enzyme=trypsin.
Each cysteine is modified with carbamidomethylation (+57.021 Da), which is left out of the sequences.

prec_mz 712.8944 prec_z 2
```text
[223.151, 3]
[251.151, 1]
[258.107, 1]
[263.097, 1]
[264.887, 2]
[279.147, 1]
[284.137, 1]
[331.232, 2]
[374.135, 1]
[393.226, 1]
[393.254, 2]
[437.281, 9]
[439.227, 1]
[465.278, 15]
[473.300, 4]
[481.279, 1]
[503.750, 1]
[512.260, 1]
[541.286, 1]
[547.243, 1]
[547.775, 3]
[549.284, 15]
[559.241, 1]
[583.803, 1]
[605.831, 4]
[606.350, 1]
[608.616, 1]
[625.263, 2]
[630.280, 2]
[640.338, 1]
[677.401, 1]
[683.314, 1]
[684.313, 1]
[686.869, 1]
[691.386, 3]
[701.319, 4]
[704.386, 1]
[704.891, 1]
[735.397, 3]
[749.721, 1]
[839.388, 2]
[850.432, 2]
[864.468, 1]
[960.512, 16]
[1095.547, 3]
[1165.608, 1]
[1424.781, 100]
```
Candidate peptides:
#1 TLLHPQFDAAALK (prob. 0.99)
Modified residues: none | Precursor error: -5.7 ppm | Matched intensity: 79% | Measured neutral mass: 1423.774 Da | Cleavage: one end was not made by the enzyme
Explained peaks:
258.11: int(DAA)
331.23: y3
437.28: a4
465.28: b4
473.30: y5
503.75: b9-17^2
512.26: b9^2
547.78: b10^2
549.28: y10^2
605.83: y11^2
630.28: int(PQFDAA)
704.39: prec-17^2
704.89: prec-17^2 isotope
735.40: y7
960.51: y9
1165.61: b11
1424.78: prec